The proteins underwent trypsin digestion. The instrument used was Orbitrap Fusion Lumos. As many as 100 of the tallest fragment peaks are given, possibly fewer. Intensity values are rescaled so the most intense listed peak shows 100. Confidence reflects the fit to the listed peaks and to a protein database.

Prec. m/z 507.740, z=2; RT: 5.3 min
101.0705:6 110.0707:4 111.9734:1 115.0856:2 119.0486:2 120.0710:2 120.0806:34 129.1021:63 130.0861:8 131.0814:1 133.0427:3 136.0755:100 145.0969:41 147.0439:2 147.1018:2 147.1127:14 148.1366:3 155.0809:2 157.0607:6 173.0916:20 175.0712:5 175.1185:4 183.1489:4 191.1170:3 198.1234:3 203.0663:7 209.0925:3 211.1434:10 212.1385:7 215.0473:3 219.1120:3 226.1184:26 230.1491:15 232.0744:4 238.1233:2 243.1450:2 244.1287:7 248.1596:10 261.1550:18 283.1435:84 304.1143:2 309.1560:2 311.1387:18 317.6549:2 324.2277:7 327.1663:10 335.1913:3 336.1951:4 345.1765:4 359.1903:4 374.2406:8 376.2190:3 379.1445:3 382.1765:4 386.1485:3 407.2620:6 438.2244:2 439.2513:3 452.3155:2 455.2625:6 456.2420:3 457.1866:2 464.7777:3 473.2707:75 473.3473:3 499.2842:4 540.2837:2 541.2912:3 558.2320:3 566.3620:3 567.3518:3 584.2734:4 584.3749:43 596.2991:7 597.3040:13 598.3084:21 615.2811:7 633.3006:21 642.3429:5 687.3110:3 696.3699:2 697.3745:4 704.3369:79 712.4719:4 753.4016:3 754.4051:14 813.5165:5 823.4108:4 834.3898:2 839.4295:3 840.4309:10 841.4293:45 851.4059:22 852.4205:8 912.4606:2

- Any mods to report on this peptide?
  Yes, it has carbamidomethylation on C4.

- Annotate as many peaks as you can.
  101.07: immonium Q, 120.08: immonium F, 129.10: y1-H2O, 130.09: y1-NH3, 133.04: immonium C(cam), 136.08: immonium Y, 147.11: y1, 191.12: int(FA-CO), 198.12: int(PQ-CO), 219.11: int(FA), 226.12: int(PQ), 230.15: y2-H2O, 232.07: int(AC[+57.0215]), 248.16: y2, 283.14: a2, 309.16: int(PQT-H2O), 311.14: b2, 327.17: int(PQT), 359.19: y3-NH3, 376.22: y3, 379.14: int(FAC[+57.0215]), 382.18: b3, 386.15: int(C[+57.0215]PQ), 455.26: y4-H2O, 456.24: y4-NH3, 457.19: int(AC[+57.0215]PQ), 473.27: y4, 633.30: y5, 687.31: y6-NH3, 704.34: y6, 851.41: y7

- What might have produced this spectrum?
  YFAC[+57.0215]PQTK (prob. 99%)

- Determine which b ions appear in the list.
  b2 and b3.

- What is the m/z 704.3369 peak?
  The peak at m/z 704.3369 belongs to y6, i.e. the last 6 residues (ACPQTK), charge 1+.

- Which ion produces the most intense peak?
  m/z 136.0755, ion immonium Y, the immonium ion of tyrosine.